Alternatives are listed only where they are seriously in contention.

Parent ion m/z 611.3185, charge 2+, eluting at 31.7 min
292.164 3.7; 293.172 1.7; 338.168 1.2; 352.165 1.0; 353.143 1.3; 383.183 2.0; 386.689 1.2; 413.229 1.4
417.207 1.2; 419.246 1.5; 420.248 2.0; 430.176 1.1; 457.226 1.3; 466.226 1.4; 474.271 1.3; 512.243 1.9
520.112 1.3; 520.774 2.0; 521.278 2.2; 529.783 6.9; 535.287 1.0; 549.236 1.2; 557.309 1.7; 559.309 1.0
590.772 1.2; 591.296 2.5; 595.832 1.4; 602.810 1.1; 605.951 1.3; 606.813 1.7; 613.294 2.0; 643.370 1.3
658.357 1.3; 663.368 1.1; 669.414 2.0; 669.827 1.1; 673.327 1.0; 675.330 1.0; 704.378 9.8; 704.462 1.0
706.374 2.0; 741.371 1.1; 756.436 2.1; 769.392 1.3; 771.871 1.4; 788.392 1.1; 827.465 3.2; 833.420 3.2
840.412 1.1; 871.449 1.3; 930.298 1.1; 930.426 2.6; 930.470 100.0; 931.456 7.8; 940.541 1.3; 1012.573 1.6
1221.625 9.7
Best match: YKPELGDLMR 99%
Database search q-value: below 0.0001; Protein: Aminopeptidase N (pepN, P37893); Location: 829-838; Species: Caulobacter vibrioides; Observed mass: 1220.622 Da
Peak identities:
292.164	b2
417.207	y7^2
419.246	y3
457.226	y8-NH3^2
520.774	y9-H2O^2
521.278	y9-NH3^2
529.783	y9^2
591.296	y5
602.810	prec-NH3^2
704.378	y6
833.420	y7
930.470	y8
1221.625	prec

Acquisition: Source species: Caulobacter vibrioides NA1000. Conditions of this sample: strain: NA1000; medium: PYE. Proteolysis was carried out with trypsin. Instrument | timsTOF Pro.